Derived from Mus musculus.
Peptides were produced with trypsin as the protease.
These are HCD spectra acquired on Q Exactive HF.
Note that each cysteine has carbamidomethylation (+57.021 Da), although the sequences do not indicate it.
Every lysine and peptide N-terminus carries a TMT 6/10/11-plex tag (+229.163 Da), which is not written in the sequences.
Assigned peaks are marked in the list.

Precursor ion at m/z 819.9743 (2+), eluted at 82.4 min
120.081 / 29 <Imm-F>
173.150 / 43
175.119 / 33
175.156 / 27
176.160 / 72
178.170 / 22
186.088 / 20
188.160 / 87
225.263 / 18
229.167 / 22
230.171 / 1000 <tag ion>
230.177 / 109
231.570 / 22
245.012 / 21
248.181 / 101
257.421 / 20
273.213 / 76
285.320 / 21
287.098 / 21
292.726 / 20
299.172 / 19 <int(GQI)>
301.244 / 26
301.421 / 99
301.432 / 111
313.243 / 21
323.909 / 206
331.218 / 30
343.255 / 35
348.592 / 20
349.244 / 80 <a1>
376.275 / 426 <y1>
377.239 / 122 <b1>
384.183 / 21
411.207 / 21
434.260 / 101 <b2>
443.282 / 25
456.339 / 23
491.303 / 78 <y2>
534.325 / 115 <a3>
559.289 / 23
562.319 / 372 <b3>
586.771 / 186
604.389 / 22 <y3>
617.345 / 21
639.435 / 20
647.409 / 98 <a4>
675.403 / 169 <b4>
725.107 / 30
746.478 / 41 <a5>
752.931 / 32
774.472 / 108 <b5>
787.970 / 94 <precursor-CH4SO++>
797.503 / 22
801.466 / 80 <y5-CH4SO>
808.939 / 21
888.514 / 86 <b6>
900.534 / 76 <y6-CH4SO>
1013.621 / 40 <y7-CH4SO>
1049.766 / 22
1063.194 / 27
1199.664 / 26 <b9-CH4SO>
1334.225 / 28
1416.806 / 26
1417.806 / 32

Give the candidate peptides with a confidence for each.
FGQIVNM(ox)LDK
Estimated confidence: high

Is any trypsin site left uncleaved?
Missed cleavages: none.

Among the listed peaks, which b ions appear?
b1, b2, b3, b4, b5 and b6.

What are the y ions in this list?
y1, y2 and y3.

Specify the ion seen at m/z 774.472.
Identity of m/z 774.472: b5 - the first 5 residues (FGQIV), charge 1+.